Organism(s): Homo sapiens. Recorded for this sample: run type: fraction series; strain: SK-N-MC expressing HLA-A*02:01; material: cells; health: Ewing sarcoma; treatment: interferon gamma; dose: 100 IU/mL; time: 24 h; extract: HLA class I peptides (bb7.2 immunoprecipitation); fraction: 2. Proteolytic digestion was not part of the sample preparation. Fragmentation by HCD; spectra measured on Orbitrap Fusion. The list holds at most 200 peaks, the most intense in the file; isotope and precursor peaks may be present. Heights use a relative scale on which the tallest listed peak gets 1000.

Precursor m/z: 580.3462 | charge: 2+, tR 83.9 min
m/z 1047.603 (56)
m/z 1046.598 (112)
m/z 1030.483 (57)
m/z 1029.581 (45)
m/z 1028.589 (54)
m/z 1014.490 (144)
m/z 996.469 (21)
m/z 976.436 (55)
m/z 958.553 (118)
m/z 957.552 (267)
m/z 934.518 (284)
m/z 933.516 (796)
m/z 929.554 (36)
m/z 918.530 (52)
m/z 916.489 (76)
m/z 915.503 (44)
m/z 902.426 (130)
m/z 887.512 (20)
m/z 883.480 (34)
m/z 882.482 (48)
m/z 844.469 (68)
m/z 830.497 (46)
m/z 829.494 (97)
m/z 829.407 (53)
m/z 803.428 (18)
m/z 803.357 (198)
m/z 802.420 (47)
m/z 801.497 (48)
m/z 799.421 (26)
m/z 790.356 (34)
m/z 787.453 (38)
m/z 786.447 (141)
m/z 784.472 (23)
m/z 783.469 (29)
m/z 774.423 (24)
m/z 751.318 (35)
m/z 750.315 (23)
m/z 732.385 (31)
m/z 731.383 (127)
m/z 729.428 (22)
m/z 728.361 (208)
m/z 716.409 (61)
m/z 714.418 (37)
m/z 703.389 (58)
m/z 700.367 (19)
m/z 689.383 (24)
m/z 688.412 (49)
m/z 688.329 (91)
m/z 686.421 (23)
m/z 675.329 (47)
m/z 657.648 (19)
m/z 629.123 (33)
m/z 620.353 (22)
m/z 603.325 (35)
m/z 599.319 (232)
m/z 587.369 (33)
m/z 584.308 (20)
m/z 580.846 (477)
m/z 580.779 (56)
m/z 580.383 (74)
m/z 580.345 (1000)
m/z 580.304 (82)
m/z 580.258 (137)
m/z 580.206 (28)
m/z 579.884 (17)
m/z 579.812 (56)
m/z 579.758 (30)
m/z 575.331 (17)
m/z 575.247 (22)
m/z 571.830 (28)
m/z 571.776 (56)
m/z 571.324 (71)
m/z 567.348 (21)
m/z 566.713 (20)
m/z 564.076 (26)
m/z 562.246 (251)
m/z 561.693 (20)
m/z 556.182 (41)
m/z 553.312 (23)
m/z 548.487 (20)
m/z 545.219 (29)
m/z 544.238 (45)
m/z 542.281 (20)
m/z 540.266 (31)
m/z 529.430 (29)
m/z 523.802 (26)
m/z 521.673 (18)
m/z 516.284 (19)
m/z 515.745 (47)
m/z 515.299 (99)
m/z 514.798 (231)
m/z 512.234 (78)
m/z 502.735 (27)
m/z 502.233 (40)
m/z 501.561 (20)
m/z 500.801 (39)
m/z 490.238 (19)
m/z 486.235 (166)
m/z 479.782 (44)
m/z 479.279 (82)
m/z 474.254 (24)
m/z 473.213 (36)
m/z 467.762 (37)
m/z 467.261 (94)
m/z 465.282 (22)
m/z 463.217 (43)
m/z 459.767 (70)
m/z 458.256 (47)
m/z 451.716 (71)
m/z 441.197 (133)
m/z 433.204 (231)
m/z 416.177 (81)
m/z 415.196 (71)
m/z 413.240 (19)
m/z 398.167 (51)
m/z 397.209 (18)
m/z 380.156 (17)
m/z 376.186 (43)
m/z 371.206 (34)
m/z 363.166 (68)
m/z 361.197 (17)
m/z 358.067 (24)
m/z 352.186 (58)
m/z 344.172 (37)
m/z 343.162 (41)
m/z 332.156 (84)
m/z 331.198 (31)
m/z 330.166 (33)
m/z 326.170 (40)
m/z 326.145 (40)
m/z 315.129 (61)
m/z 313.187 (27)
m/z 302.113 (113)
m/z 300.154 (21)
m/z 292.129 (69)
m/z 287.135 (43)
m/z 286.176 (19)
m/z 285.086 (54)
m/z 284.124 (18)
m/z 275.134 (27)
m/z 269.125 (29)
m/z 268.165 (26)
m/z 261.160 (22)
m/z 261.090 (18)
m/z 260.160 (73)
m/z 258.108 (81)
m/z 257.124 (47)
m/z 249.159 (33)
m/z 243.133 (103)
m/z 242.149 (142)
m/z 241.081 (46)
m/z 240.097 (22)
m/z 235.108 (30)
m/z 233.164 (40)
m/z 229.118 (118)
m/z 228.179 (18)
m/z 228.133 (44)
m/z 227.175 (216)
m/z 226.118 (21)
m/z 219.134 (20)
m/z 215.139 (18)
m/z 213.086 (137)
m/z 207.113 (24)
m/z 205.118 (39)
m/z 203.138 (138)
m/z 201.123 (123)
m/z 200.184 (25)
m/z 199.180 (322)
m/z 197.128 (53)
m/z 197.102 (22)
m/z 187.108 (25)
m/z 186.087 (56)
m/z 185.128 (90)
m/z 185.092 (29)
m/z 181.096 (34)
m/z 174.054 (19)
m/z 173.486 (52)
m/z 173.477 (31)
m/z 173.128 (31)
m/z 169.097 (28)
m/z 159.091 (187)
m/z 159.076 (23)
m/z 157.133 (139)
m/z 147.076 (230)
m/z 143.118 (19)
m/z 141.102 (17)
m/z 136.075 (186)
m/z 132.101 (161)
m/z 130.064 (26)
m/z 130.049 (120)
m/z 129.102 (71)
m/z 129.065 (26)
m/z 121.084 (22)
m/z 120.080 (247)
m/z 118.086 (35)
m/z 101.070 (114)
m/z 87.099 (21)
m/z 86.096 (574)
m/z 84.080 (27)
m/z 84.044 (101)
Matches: {"ILFGRELQAL": 0.99}
PTMs: none
Cleavages seen: 9 of 9
From protein: Ran-binding protein 10 (RANBP10, Q6VN20)
Residues: 512-521
Organism: Homo sapiens
Order taken from the database: none
Annotation: 84.044 [Imm-E-H2O], 86.096 [Imm-L/I], 87.099 [Imm-L/I iso1], 101.070 [Imm-Q], 120.080 [Imm-F], 121.084 [Imm-F iso1], 132.101 [y1], 199.180 [a2], 200.184 [a2 iso1], 203.138 [y2], 227.175 [b2], 228.179 [b2 iso1], 313.187 [y3-H2O], 331.198 [y3], 361.197 [internal FGR], 458.256 [y8-H2O²⁺], 467.261 [y8²⁺], 467.762 [y8²⁺ iso1], 479.279 [b8²⁺], 479.782 [b8²⁺ iso1], 490.238 [internal FGRE], 514.798 [b9²⁺], 515.299 [b9²⁺ iso1], 523.802 [y9²⁺], 580.345 [precursor²⁺], 580.846 [precursor²⁺ iso1], 587.369 [b5], 688.412 [a6], 716.409 [b6], 729.428 [y6], 786.447 [y7], 787.453 [y7 iso1], 801.497 [a7], 829.494 [b7], 830.497 [b7 iso1], 915.503 [y8-H2O], 916.489 [y8-NH3], 929.554 [a8], 933.516 [y8], 934.518 [y8 iso1], 957.552 [b8], 958.553 [b8 iso1], 1028.589 [b9], 1046.598 [y9], 1047.603 [y9 iso1]
Looks chimeric with: ALWDIETGQQ/2 at m/z 580.78, with 147.076 [y1], 185.128 [b2], 275.134 [y2], 332.156 [y3], 371.206 [b3], 433.204 [y4], 486.235 [b4], 562.246 [y5], 599.319 [b5], 675.329 [y6], 728.361 [b6], 790.356 [y7], 829.407 [b7], 976.436 [y8], 1014.490 [b9]